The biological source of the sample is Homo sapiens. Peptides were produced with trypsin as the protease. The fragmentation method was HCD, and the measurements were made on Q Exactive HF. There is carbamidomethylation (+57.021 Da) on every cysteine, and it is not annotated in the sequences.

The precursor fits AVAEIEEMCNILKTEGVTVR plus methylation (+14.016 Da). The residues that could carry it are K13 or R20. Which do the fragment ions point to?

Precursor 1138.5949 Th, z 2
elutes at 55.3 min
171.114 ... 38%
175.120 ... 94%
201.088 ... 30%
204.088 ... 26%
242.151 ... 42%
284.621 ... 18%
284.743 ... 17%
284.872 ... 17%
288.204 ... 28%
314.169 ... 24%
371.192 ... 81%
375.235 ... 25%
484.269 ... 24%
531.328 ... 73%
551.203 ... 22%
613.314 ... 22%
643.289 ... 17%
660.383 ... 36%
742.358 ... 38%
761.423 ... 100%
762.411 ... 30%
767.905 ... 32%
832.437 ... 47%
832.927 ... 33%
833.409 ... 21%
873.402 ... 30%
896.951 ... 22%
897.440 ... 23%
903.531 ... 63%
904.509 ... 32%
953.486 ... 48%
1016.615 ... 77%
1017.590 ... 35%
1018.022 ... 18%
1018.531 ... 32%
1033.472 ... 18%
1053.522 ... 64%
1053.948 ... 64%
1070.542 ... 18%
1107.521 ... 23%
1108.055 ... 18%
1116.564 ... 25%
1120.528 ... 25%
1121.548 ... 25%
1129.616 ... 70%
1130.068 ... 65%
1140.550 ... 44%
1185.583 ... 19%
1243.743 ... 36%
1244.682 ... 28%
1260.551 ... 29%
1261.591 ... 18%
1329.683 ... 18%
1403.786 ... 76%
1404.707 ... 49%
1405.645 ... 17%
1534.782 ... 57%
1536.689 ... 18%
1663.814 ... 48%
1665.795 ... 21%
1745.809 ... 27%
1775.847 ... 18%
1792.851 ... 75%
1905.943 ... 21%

Compatible with y1 at 175.120, y5 at 531.328 and y7 at 761.423: K13. Not compatible: R20. AVAEIEEMCNILK(me)TEGVTVR, modified at K13.

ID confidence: probable
Peak labels:
y1	175.120
y3	375.235
y5	531.328
y7	761.423
y8	903.531
y9	1016.615
y11	1243.743
y12	1403.786
y13	1534.782
y13++	767.905
y14++	832.437
y15++	896.951
y16	1905.943
y16++	953.486
y17++	1018.022
y18++	1053.522
b2	171.114
b3	242.151
b4	371.192
b5	484.269
b6	613.314
b7	742.358
b8	873.402
b11	1260.551
y15-NH3	1775.847
p-NH3++	1130.068
internal AE	201.088
internal AEI	314.169
y17++ M+1	1018.531